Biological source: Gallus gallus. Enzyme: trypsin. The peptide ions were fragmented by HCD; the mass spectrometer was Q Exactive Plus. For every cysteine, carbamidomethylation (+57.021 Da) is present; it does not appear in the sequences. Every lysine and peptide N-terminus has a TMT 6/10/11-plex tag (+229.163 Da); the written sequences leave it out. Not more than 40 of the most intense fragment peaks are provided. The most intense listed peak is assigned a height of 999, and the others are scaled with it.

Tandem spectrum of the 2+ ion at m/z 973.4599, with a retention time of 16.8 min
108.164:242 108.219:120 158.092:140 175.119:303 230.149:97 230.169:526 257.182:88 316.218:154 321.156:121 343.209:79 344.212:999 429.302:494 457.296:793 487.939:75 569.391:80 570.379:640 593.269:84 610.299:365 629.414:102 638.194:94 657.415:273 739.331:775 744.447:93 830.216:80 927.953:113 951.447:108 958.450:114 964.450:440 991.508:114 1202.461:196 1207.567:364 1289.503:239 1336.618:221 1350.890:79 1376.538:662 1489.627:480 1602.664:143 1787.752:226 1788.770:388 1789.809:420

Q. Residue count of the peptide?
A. The peptide has 15 residues.

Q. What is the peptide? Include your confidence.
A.
#1 NILSSSCTDESGQYR - 0.99

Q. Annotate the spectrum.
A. 158.092 [y1-NH3], 175.119 [y1], 230.169 [tag ion], 316.218 [a1], 321.156 [y2-NH3], 344.212 [b1], 429.302 [a2], 457.296 [b2], 570.379 [b3], 593.269 [y5-NH3], 610.299 [y5], 629.414 [a4], 657.415 [b4], 739.331 [y6], 744.447 [b5], 964.450 [precursor-H2O^2], 991.508 [b7], 1202.461 [y10], 1207.567 [b9], 1289.503 [y11], 1336.618 [b10], 1376.538 [y12], 1489.627 [y13]